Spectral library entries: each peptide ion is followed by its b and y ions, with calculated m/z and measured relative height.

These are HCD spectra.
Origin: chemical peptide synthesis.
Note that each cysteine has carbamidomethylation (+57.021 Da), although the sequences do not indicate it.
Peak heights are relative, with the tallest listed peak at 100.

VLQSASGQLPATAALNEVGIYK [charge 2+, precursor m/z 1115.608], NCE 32
-----
#1 (147.113, 4) = y1
#2 (213.160, 12) = b2
#3 (310.176, 15) = y2
#4 (341.218, 15) = b3
#5 (423.260, 3) = y3
#6 (428.250, 6) = b4
#7 (480.282, 22) = y4
#8 (499.287, 7) = b5
#9 (579.350, 12) = y5
#10 (586.320, 5) = b6
#11 (643.341, 7) = b7
#12 (673.869, 2) = y13++
#13 (708.393, 10) = y6
#14 (771.400, 17) = b8
#15 (822.436, 19) = y7
#16 (866.467, 6) = y17++
#17 (884.484, 16) = b9
#18 (935.520, 13) = y8
#19 (1006.557, 14) = y9
#20 (1077.594, 9) = y10
#21 (1178.642, 8) = y11
#22 (1249.679, 4) = y12
#23 (1346.731, 100) = y13
#24 (1459.816, 13) = y14
#25 (1587.874, 3) = y15
#26 (1644.896, 6) = y16
#27 (1731.928, 6) = y17
#28 (1889.997, 2) = y19
-----

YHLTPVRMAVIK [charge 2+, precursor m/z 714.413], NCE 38
-----
#1 (147.113, 27) = y1
#2 (260.197, 10) = y2
#3 (301.130, 100) = b2
#4 (414.214, 28) = b3
#5 (584.818, 4) = b10++
#6 (632.882, 7) = y11++
#7 (913.565, 31) = y8
#8 (1014.613, 28) = y9
#9 (1127.697, 53) = y10
#10 (1168.630, 6) = b10
-----

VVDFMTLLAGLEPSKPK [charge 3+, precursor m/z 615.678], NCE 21
-----
#1 (199.144, 23) = b2
#2 (244.166, 2) = y2
#3 (314.171, 5) = b3
#4 (428.250, 1) = y8++
#5 (461.239, 1) = b4
#6 (463.769, 1) = y9++
#7 (556.345, 2) = y5
#8 (592.280, 1) = b5
#9 (627.377, 4) = y12++
#10 (685.388, 1) = y6
#11 (692.897, 7) = y13++
#12 (766.431, 10) = y14++
#13 (823.945, 100) = y15++
#14 (855.493, 2) = y8
#15 (873.479, 14) = y16++
#16 (926.531, 2) = y9
-----